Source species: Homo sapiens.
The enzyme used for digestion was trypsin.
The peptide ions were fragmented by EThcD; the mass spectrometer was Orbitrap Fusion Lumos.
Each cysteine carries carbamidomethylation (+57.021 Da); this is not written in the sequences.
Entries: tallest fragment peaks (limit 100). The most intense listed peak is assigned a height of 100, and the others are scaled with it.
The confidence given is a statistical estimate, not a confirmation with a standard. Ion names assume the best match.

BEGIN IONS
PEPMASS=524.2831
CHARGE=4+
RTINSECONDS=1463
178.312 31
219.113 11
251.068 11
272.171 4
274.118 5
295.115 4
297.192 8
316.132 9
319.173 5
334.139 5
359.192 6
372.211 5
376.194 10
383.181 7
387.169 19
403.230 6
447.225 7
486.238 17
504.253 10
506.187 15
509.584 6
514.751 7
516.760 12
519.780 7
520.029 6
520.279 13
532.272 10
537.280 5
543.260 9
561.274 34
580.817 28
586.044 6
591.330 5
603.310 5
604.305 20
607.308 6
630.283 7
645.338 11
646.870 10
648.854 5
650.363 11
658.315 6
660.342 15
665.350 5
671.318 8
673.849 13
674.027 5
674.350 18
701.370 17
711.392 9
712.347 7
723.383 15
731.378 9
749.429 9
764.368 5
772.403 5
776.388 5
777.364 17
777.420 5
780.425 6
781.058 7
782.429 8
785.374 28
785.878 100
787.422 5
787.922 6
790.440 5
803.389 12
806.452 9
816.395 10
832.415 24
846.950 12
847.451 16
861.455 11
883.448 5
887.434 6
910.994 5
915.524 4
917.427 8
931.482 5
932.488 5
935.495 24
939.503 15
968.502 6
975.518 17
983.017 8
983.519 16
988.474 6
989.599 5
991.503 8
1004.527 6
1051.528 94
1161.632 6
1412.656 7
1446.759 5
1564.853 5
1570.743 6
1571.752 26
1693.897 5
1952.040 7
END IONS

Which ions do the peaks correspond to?
790.44 -> y(15)++ | 983.52 -> y(19)++ | 537.28 -> z(5) | 650.36 -> z(6) | 749.43 -> z(7) | 806.45 -> z(8) | 935.50 -> z(9) | 646.87 -> z(12)++ | 711.39 -> z(13)++ | 782.43 -> z(15)++ | 846.95 -> z(16)++ | 975.52 -> z(19)++ | 403.23 -> c(4) | 532.27 -> c(5) | 603.31 -> c(6) | 674.35 -> c(7) | 803.39 -> c(8) | 931.48 -> c(9) | 580.82 -> c(11)++ | 645.34 -> c(12)++ | 673.85 -> c(13)++ | 723.38 -> c(14)++ | 861.46 -> c(16)++ | 910.99 -> c(17)++ | 939.50 -> c(18)++ | 983.02 -> c(19)++ | 1564.85 -> z(15)+H | 1693.90 -> z(16)+H | 519.78 -> precursor-H2O++++ | 520.03 -> precursor-NH3++++ | 359.19 -> int EKT | 520.28 -> precursor-NH3++++ isotope | 847.45 -> z(16)++ isotope | 932.49 -> c(9) isotope

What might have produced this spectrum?
* QGVTEAAEKTKEGVLYVGSK (confidence 99%)

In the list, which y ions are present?
y15 and y19.